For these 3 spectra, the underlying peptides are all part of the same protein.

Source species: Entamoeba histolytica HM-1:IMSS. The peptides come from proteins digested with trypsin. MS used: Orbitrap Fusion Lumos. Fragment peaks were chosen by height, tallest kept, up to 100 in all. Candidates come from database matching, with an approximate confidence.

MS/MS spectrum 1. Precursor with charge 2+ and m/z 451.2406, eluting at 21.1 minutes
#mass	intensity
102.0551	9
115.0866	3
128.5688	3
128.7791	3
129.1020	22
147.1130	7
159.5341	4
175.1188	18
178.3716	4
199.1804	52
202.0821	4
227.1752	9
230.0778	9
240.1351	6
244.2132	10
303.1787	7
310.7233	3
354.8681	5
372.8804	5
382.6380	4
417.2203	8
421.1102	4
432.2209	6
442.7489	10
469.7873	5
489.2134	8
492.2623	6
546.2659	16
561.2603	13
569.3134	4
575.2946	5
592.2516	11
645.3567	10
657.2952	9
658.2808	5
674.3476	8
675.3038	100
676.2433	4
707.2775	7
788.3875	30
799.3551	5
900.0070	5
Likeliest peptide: IIEENQR
Estimated confidence: firm
Interpreted peaks:
ion	m/z
immonium E	102.0551
y1	175.1188
a2	199.1804
b2	227.1752
y2	303.1787
y3	417.2203
y4	546.2659
y5-H2O	657.2952
y5-NH3	658.2808
y5	675.3038
y6	788.3875

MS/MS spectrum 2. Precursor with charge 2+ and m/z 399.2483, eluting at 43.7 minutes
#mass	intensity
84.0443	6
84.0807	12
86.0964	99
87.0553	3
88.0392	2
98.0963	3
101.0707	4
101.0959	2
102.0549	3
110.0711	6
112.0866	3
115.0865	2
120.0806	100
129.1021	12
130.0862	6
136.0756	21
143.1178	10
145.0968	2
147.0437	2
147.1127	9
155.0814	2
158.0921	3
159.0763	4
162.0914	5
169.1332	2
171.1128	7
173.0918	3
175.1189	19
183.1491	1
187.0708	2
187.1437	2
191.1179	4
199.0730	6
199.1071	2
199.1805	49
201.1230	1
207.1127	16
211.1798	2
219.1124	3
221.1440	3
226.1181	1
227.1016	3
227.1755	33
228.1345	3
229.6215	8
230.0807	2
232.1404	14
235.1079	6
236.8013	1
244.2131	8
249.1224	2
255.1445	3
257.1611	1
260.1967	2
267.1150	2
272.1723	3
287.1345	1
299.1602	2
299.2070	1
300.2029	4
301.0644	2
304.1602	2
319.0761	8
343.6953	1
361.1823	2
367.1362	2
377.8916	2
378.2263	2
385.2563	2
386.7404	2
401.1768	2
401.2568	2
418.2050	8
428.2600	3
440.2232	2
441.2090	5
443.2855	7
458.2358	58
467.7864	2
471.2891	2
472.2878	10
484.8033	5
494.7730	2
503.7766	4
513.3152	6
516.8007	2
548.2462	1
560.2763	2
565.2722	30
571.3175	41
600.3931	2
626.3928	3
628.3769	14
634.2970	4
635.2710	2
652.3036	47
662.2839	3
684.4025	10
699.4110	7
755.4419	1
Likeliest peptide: IIIPEGR
Estimated confidence: firm
Interpreted peaks:
ion	m/z
immonium E-H2O	84.0443
immonium L/I	86.0964
immonium E	102.0549
immonium R-NH3	112.0866
y1-NH3	158.0921
y1	175.1189
a2	199.1805
b2	227.1755
y4 2+	229.6215
y2	232.1404
y3	361.1823
y4-H2O	440.2232
y4-NH3	441.2090
y4	458.2358
y5	571.3175
y6	684.4025

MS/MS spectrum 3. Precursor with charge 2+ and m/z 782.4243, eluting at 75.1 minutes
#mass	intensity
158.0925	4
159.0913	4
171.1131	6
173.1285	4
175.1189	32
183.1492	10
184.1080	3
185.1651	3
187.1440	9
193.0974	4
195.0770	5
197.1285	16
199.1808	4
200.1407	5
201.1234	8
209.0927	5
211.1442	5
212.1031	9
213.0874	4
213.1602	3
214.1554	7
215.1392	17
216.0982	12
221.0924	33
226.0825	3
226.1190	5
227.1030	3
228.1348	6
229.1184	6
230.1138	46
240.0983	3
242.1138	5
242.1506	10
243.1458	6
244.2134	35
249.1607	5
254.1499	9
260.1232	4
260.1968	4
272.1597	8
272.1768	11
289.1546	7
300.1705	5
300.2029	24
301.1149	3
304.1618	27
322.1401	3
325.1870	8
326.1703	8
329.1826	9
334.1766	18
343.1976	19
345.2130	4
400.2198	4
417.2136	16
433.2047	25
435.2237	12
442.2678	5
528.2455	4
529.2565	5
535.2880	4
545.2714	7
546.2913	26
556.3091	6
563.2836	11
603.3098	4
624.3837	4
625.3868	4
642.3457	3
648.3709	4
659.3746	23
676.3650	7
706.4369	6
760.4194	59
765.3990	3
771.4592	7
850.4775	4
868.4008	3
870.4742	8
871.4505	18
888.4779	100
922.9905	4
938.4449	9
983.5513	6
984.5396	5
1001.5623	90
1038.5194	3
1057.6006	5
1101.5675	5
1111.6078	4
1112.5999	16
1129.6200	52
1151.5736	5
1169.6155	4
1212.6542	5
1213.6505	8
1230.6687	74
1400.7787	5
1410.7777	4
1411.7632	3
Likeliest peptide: YGITQLQTIIEER
Estimated confidence: firm
Interpreted peaks:
ion	m/z
y1-NH3	158.0925
GI internal	171.1131
y1	175.1189
IT-CO internal	187.1440
a2	193.0974
IT-H2O internal	197.1285
TQ-H2O internal	212.1031
QL-CO internal	214.1554
IT internal	215.1392
b2	221.0924
TQ internal	230.1138
QL internal	242.1506
GIT-H2O internal	254.1499
GIT internal	272.1597
y2	304.1618
ITQ-H2O internal	325.1870
b3	334.1766
ITQ internal	343.1976
GITQ internal	400.2198
b4-H2O	417.2136
y3	433.2047
b4	435.2237
y4-NH3	529.2565
a5	535.2880
b5-H2O	545.2714
y4	546.2913
y9-H2O 2+	556.3091
b5	563.2836
y5-NH3	642.3457
a6	648.3709
y5	659.3746
b6	676.3650
y6	760.4194
y7-H2O	870.4742
y7-NH3	871.4505
y7	888.4779
y8-H2O	983.5513
y8-NH3	984.5396
y8	1001.5623
y9-H2O	1111.6078
y9-NH3	1112.5999
y9	1129.6200
y10-H2O	1212.6542
y10-NH3	1213.6505
y10	1230.6687
y12	1400.7787

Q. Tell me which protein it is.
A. Uncharacterized protein (EHI_092360, C4LUZ9).